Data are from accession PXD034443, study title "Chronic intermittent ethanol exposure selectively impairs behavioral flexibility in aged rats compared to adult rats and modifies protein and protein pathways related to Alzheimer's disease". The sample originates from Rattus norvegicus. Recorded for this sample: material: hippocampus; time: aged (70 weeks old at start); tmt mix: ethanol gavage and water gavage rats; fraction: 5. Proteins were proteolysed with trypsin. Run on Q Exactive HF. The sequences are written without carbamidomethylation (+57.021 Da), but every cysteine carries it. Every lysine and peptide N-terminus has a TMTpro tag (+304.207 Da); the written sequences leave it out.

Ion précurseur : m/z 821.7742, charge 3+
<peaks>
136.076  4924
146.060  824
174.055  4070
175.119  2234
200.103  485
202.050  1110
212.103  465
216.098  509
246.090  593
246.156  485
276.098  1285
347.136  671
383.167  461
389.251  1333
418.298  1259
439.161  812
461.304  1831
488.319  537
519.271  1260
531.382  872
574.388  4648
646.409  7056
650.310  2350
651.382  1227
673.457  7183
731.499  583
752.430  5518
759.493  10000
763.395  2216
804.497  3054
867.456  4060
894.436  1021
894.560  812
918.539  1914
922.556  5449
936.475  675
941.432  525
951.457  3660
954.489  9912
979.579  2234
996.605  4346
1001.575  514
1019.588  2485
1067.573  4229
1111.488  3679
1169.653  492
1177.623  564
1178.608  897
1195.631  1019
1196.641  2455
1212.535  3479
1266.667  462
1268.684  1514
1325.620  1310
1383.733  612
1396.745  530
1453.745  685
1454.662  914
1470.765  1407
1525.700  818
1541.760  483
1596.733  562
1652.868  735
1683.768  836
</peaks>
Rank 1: LLDLYGW(diox)AQLSDTYVTLR
Probability: 0.90
Close rivals: n/a
Monoisotopic mass: 2462.3018 Da | Precursor error: -0.4 ppm | Bonds covered: 16 of 17 | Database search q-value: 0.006 | From protein: Beta-adducin (Add2, Q05764) | Residues: 143-160 | Protein's organism: Rattus norvegicus | Measured neutral mass: 2462.301 Da | Stretches of unproven order: T16-L17
Peak annotations:
- Imm-Y, 136.076
- y1, 175.119
- int. AQ, 200.103
- int. GW(diox), 276.098
- int. GW(diox)A, 347.136
- y3, 389.251
- b1, 418.298
- int. YGW(diox), 439.161
- y4, 488.319
- b2, 531.382
- b3, 646.409
- y5, 651.382
- a4, 731.499
- y6, 752.430
- b4, 759.493
- y7, 867.456
- a5, 894.560
- b5, 922.556
- y8-H2O, 936.475
- y8, 954.489
- b6, 979.579
- y9, 1067.573
- y10-H2O, 1177.623
- y10-NH3, 1178.608
- y10, 1195.631
- y11, 1266.667
- b8, 1268.684
- b9, 1396.745
- y13, 1541.760